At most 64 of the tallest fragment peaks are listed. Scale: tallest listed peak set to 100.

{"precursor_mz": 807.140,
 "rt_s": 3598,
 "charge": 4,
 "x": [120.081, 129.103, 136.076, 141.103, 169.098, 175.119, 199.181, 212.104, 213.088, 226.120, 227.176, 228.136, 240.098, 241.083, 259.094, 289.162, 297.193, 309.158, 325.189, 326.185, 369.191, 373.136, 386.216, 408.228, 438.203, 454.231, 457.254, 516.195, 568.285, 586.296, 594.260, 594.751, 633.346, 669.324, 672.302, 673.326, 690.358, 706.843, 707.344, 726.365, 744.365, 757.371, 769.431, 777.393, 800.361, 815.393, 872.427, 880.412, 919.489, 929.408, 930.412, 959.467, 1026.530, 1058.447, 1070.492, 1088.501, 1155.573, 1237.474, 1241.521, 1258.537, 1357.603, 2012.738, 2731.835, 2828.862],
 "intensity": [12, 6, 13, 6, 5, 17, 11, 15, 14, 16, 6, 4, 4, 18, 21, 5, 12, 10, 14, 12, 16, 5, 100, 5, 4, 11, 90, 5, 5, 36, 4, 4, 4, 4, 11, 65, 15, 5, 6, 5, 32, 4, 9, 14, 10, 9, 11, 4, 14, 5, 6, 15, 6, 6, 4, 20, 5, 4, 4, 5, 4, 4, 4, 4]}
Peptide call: LLPPNSFEGAEEEAVQTPAGVESGAASEAPGGR with an M+1 precursor (more likely than not); else LLPPNSFEGAEEEAVQ(+0.98)TPAGVESGAASEAPGGR (less likely)
Deamidation and a 13C precursor both add about 1 Da.
Protein match: LBH domain-containing protein 1 (LBHD1, Q9BQE6) | Residues: 198-230 | Taxon: Homo sapiens | Precursor neutral mass: 3224.531 Da (M+1 peak)
Fragment ions, taking the likeliest candidate: 175.119 is y1 +R; 289.162 is y3 +GG; 386.216 is y4 +P; 457.254 is y5 +A; 586.296 is y6 +E; 673.326 is y7 +S; 744.365 is y8 +A; 815.393 is y9 +A; 872.427 is y10 +G; 959.467 is y11 +S; 1088.501 is y12 +E; 706.843 is y16++; 757.371 is y17++ +T; 227.176 is b2 +LL; 769.431 is b7; 1026.530 is b10 +EGA; 1155.573 is b11 +E; 369.191 is y4-NH3; 568.285 is y6-H2O; 726.365 is y8-H2O; 1070.492 is y12-H2O; 199.181 is a2; 141.103 is internal-PA-CO; 169.098 is internal-PA; 212.104 is internal-PN; 226.120 is internal-PAG; 228.136 is internal-VQ; 241.083 is internal-EE-H2O; 259.094 is internal-EE; 309.158 is internal-PPN; 325.189 is internal-PAGV; 454.231 is internal-PAGVE; 672.302 is internal-PPNSFE; 120.081 is immonium F; 707.344 is y16++ isotope

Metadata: Source species: Homo sapiens. Fragmentation mode: HCD.